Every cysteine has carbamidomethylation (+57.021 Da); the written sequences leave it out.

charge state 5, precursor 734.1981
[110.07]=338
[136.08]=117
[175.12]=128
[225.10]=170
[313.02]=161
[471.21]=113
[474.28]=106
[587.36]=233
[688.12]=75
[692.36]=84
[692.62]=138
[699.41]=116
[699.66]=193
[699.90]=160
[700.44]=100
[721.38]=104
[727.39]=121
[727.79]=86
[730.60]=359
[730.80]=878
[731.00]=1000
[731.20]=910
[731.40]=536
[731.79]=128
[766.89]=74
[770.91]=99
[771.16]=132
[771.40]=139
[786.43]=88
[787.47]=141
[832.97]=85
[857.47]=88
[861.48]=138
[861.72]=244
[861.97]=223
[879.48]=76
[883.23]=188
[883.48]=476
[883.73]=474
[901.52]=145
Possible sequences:
* HSDAVFTDNYTRLRKQMAVKKYLNSILNGKR	60%
Neutral mass: 3665.954 Da
Fragment assignments: {"imm. H": 110.07, "imm. Y": 136.08, "y1+": 175.12, "b2+": 225.10, "y4+": 474.28, "y5+": 587.36, "y6+": 700.44, "prec-H2O^5": 730.60, "prec-NH3^5": 730.80, "prec-NH3^5 isotope": 731.00, "prec-NH3^5 2nd isotope": 731.20, "prec-NH3^5 3rd isotope": 731.40, "y7+": 787.47, "y8+": 901.52}

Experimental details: The analysed material came from Homo sapiens. Digestion enzyme: trypsin. How were the ions fragmented? By HCD.